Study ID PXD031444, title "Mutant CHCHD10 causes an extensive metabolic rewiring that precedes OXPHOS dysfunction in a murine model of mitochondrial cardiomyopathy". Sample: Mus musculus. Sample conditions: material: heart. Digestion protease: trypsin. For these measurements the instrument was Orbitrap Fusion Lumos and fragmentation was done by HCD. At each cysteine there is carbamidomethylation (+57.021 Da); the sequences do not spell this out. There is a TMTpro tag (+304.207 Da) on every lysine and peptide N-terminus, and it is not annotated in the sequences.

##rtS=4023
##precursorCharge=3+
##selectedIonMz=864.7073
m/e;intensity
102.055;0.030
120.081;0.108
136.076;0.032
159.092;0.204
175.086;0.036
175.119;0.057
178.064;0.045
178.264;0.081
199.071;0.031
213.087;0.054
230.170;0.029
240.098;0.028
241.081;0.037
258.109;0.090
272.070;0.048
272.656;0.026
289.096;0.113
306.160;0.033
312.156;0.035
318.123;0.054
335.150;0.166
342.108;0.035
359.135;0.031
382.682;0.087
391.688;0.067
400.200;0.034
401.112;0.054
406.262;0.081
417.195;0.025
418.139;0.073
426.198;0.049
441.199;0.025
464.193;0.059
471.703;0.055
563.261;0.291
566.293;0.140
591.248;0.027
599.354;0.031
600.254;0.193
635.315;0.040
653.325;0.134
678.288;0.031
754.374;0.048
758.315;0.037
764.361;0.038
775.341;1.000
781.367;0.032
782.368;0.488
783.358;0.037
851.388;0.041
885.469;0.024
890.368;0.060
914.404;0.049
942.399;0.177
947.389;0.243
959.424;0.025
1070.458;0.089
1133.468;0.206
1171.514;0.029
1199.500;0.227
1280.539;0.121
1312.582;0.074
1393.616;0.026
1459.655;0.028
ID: TCSECQELFWGDPDVECR
Estimated confidence: 0.99
Modifications: only the fixed ones | Elemental formula: C102[13C]7H163N27[15N]2O38S3 | Intensity explained: 79% | Cleavages seen: 17 of 17 | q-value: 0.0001 | Source protein: Laminin subunit beta-1 (Lamb1, P02469) | Position in protein: 1113-1130 | Stretches of unproven order: none
Identified fragments:
- y1, 175.119
- y2, 335.150
- y3, 464.193
- y4, 563.261
- y5, 678.288
- y6, 775.341
- y7, 890.368
- y8, 947.389
- y9, 1133.468
- y10, 1280.539
- y11, 1393.616
- b1, 406.262
- b2, 566.293
- b3, 653.325
- b4, 782.368
- b5, 942.399
- b6, 1070.458
- b7, 1199.500
- b8, 1312.582
- b9, 1459.655
- y2-NH3, 318.123
- y6-NH3, 758.315
- b3-H2O, 635.315
- b4-H2O, 764.361
- a4, 754.374
- a5, 914.404
- int DP, 213.087
- int QE-H2O, 240.098
- int QE, 258.109
- int CQ, 289.096
- int PDV, 312.156
- int WGD, 359.135
- int ECQ, 418.139
- int PDVE, 441.199
- imm(E), 102.055
- imm(F), 120.081
- imm(W), 159.092